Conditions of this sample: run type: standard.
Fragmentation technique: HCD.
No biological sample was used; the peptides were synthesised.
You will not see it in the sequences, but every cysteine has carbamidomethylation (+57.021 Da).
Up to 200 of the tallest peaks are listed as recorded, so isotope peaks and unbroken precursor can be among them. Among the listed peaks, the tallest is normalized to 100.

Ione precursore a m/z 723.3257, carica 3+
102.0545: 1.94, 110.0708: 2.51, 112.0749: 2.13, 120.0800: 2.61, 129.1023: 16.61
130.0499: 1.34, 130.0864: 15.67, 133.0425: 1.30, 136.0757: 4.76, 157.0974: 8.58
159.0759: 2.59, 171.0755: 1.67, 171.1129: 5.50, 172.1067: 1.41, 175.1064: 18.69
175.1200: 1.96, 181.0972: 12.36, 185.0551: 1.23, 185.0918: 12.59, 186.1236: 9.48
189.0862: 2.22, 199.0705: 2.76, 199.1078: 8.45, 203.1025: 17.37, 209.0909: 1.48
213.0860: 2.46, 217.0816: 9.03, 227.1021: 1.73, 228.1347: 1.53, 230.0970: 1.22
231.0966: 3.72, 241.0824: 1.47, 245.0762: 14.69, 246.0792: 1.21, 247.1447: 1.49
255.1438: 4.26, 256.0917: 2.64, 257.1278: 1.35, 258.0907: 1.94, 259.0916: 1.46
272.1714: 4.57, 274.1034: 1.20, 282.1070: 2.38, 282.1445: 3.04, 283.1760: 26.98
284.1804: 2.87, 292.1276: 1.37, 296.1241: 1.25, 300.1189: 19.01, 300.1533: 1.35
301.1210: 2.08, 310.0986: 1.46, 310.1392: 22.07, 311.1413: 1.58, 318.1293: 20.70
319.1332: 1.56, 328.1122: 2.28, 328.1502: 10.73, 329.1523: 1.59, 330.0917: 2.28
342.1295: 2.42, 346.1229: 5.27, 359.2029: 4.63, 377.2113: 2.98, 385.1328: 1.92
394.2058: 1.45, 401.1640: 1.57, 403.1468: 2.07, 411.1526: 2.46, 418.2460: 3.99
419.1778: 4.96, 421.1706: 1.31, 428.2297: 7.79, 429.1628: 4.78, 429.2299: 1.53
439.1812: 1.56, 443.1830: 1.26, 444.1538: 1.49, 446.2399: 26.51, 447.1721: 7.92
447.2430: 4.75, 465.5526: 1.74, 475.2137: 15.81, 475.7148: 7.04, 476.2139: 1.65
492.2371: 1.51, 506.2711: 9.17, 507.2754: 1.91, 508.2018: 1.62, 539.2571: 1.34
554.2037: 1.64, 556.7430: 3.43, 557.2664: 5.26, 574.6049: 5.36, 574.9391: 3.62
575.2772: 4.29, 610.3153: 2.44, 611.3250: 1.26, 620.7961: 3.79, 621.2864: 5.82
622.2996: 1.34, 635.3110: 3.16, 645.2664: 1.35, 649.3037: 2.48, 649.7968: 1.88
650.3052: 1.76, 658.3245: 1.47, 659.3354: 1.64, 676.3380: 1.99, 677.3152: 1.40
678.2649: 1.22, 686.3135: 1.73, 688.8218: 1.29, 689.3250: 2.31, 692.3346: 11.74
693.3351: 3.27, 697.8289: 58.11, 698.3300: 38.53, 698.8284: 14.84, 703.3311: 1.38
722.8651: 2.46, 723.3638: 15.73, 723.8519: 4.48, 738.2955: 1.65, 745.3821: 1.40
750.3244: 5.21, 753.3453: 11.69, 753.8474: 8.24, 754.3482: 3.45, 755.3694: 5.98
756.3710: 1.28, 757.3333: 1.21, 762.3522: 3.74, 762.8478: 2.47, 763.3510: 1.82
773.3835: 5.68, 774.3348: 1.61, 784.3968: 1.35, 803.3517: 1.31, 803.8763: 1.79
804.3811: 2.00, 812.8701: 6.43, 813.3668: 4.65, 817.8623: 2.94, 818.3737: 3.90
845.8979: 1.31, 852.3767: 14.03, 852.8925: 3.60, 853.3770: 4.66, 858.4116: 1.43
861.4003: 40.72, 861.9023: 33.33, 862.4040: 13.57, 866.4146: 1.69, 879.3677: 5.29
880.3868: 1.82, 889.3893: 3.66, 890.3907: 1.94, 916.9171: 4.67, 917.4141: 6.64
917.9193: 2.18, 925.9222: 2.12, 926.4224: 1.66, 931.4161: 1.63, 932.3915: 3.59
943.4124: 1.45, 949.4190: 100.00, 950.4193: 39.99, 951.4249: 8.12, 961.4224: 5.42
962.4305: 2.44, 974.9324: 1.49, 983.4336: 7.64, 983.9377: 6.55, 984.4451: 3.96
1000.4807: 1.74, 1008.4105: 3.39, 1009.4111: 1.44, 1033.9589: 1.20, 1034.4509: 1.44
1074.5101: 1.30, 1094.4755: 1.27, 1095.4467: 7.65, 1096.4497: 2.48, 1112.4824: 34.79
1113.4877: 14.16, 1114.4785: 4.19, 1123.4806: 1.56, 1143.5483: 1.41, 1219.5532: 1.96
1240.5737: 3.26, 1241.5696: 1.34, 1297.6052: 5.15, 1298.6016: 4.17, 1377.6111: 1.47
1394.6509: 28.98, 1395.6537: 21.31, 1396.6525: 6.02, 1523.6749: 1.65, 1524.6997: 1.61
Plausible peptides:
1. TTDEPTEPGKYPCGEFSPR | 99%
Modifications: only the fixed ones
Calculated mass: 2166.9528 Da
Mass error: +1.1 ppm
Intensity explained: 78%
Bonds covered: 17 of 18
Residues whose order the peaks leave open: P12-C13
Ion assignments:
175.12 y1+
272.17 y2+
359.20 y3+
506.27 y4+
635.31 y5+
692.33 y6+
949.42 y8+
475.21 y8++
1112.48 y9+
556.74 y9++
1240.57 y10+
620.80 y10++
1297.61 y11+
649.30 y11++
1394.65 y12+
697.83 y12++
762.35 y13++
812.87 y14++
861.40 y15++
925.92 y16++
983.43 y17++
1033.96 y18++
203.10 b2+
318.13 b3+
447.17 b4+
645.27 b6+
1219.55 b11+
255.14 y2-NH3+
931.42 y8-H2O+
932.39 y8-NH3+
1094.48 y9-H2O+
1095.45 y9-NH3+
688.82 y12-H2O++
753.35 y13-H2O++
803.88 y14-H2O++
852.89 y15-NH3++
916.92 y16-H2O++
917.41 y16-NH3++
185.09 b2-H2O+
300.12 b3-H2O+
429.16 b4-H2O+
649.80 b12-H2O++
175.11 a2+
419.18 a4+
171.11 int(PT-CO)
181.10 int(PT-H2O)
186.12 int(GK)
189.09 int(TD-CO)
199.07 int(TD-H2O)
199.11 int(PT)
209.09 int(EP-H2O)
213.09 int(TE-H2O)
217.08 int(TD)
227.10 int(EP)
230.10 int(PC-CO)
231.10 int(TE)
245.08 int(DE)
258.09 int(PC)
283.18 int(PGK)
310.14 int(EPT-H2O)
328.11 int(TDE-H2O)
328.15 int(EPT)
342.13 int(DEP)
346.12 int(TDE)
421.17 int(GEFS)
444.15 int(PCGE)
446.24 int(PGKY)
610.32 int(PTEPGK)
102.05 imm(E)
120.08 imm(F)
133.04 imm(C(cam))
136.08 imm(Y)
246.08 int(DE) iso1
284.18 int(PGK) iso1
301.12 b3-H2O+ iso1
311.14 int(EPT-H2O) iso1
319.13 b3+ iso1
329.15 int(EPT) iso1
447.24 int(PGKY) iso1
475.71 y8++ iso1
476.21 y8++ iso2
507.28 y4+ iso1
693.34 y6+ iso1
698.33 y12++ iso1
698.83 y12++ iso2
753.85 y13-H2O++ iso1
754.35 y13-H2O++ iso2
762.85 y13++ iso1
763.35 y13++ iso2
804.38 y14-H2O++ iso1
813.37 y14++ iso1
861.90 y15++ iso1
862.40 y15++ iso2
917.92 y16-NH3++ iso1
926.42 y16++ iso1
950.42 y8+ iso1
951.42 y8+ iso2
983.94 y17++ iso1
984.45 y17++ iso2
1096.45 y9-NH3+ iso1
1113.49 y9+ iso1
1241.57 y10+ iso1
1298.60 y11+ iso1
1395.65 y12+ iso1
1396.65 y12+ iso2